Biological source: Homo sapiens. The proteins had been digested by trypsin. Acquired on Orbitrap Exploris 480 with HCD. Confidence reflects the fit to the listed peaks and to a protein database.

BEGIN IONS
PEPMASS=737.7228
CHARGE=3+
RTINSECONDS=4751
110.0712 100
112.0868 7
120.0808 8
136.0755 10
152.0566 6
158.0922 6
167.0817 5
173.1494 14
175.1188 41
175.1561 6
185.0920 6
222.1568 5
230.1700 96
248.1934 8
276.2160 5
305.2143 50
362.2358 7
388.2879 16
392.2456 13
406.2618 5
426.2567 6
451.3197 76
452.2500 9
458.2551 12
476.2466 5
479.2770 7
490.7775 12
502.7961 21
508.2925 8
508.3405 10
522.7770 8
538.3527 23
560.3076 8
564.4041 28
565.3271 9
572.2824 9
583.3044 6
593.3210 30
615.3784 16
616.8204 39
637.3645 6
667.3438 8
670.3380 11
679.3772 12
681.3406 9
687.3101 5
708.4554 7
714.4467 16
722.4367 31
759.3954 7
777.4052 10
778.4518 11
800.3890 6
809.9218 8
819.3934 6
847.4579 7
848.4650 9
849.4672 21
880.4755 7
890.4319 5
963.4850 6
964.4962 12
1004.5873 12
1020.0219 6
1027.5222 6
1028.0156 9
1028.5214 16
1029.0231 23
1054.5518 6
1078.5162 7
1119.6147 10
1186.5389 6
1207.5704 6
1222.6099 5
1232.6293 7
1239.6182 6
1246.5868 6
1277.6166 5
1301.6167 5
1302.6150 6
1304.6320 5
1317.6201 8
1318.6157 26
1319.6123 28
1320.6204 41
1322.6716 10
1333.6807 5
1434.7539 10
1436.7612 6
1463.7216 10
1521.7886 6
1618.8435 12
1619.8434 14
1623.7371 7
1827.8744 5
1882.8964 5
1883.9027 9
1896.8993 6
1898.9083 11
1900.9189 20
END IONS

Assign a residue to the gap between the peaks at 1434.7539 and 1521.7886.
Measured gap 87.0347 versus residue mass 87.0320: a match to serine (S).

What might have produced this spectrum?
[TMTpro]-SSNPSISDDSYFRK[TMTpro] (prob. 0.99)

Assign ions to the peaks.
y1 451.3197, tag ion 305.2143, b3 593.3210, y5²⁺ 502.7961, y11 13C 1619.8434, b1 392.2456, y11 1618.8435, y5 1004.5873, Imm-Y 136.0755, y9 1434.7539, b5 777.4052, y6 1119.6147, a3 565.3271, y6²⁺ 560.3076, Imm-F 120.0808, y11²⁺ 809.9218, b2 479.2770, Imm-R-NH3 112.0868, b5-H2O 759.3954, b9 1207.5704, y10 1521.7886, y8-NH3 1304.6320
Likely co-fragmented peptide: [TMTpro]-YDSPINSASHIPSSK[TMTpro]/3 at m/z 737.74, with y2 538.3527, b2 583.3044, b3 670.3380, y4 722.4367, b5 880.4755, b9 1239.6182